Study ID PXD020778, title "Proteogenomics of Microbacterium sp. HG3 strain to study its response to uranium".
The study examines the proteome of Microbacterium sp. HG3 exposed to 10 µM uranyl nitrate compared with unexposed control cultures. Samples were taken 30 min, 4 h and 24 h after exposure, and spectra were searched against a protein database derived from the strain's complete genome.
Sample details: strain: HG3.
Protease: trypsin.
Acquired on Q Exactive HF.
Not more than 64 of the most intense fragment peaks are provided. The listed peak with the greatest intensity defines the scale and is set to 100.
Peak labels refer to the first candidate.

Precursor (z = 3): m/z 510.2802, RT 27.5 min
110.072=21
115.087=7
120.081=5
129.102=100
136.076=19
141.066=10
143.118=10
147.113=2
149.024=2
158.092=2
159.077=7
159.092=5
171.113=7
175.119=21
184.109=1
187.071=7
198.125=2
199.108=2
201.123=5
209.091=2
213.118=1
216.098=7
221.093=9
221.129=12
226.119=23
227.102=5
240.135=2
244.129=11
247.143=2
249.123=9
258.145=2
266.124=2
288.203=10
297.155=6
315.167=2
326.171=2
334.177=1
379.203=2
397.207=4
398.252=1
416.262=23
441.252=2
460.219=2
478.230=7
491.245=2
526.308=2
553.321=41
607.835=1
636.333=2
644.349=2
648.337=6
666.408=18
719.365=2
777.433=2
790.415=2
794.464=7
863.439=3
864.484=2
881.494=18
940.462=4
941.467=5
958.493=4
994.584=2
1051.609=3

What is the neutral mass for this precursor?
1527.819 Da, calculated as (m/z − 1.00728) × 3.

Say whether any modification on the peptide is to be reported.
No, nothing to report.

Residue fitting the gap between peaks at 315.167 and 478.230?
The peaks are 163.063 apart, matching tyrosine (Y) with residue mass 163.063.

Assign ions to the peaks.
175.119 → y1
288.203 → y2
416.262 → y3
553.321 → y4
666.408 → y5
794.464 → y6
881.494 → y7
441.252 → y7²⁺
994.584 → y8
1051.609 → y9
526.308 → y9²⁺
607.835 → y10²⁺
187.071 → b2
315.167 → b3
478.230 → b4
648.337 → b6
158.092 → y1-NH3
398.252 → y3-H2O
777.433 → y6-NH3
297.155 → b3-H2O
460.219 → b4-H2O
958.493 → b9-H2O
159.077 → a2
143.118 → internal GL-CO
171.113 → internal GL
201.123 → internal LS
216.098 → internal SQ
221.093 → internal YG
240.135 → internal GLS-H2O
244.129 → internal DK
258.145 → internal GLS
266.124 → internal HQ
334.177 → internal YGL
110.072 → imm(H)
136.076 → imm(Y)

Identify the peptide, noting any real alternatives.
  ADKYGLSQLHQLR [confident, 99%]

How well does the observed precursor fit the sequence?
With a calculated m/z of 510.2792, the error comes to +2.0 ppm.